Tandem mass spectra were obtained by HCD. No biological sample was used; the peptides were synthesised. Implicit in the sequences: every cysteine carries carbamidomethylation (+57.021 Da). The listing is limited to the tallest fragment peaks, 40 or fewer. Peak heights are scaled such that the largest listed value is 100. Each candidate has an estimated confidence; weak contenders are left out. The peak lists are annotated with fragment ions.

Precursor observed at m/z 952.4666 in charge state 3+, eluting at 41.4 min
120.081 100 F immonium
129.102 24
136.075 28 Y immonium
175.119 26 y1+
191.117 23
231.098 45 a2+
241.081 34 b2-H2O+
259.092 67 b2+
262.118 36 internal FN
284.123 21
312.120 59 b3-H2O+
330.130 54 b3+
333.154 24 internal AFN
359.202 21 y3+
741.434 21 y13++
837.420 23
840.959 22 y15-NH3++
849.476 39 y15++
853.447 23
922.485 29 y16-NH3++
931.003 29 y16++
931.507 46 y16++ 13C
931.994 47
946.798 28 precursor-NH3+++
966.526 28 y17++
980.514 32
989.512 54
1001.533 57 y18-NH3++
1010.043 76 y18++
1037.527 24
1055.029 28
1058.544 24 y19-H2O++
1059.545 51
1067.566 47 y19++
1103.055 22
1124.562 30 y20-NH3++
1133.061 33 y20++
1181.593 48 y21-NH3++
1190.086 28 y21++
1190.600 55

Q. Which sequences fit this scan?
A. EEAFNMDSAYSEQAAVLLQRSRPSR
P(correct): 99%
Also possible: n/a

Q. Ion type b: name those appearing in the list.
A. b2 and b3.

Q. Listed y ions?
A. y1, y3, y13, y15, y16, y17, y18, y19, y20 and y21.